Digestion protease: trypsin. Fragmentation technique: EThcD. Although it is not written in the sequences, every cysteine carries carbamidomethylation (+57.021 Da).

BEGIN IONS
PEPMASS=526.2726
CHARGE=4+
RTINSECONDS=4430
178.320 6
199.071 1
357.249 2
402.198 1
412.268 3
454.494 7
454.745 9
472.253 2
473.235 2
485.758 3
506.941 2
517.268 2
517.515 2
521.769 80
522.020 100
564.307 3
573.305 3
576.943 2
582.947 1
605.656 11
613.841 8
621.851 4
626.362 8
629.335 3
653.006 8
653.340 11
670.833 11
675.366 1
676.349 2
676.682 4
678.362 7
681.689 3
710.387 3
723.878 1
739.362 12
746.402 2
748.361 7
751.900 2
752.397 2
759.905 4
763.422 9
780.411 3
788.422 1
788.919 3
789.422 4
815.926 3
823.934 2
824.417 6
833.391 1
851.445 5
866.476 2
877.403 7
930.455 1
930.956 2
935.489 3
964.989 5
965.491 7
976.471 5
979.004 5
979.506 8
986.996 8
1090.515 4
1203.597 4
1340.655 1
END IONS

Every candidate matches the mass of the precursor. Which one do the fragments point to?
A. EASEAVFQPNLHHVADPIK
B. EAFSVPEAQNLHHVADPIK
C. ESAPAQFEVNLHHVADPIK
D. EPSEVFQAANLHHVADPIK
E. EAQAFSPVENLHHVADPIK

Answer: C
b, y, c and z ions with a match: 17 for A, 16 for B, 31 for C, 15 for D and 18 for E.

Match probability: 99%
Ions assigned:
199.071	b2-H2O
357.249	y3
402.198	c4
454.494	y16^4
454.745	y16^4 13C
472.253	y17^4
473.235	c5
506.941	y13^3
521.769	parent-H2O^4
522.020	parent-NH3^4
564.307	z10^2
573.305	y15^3
605.656	y16^3
613.841	z11^2
621.851	y11^2
626.362	z6
629.335	y17^3
653.006	z18^3
653.340	z18^3 13C
670.833	c12^2
678.362	z12^2
739.362	c13^2
748.361	c7
751.900	z13^2
752.397	z13^2 13C
759.905	y13^2
763.422	z7
815.926	z14^2
823.934	y14^2
824.417	c15^2
851.445	z15^2
877.403	c8
930.455	c17^2
930.956	c17^2 13C
935.489	z17^2
976.471	c9
979.004	z18^2
979.506	z18^2 13C
1090.515	c10
1203.597	c11
1340.655	c12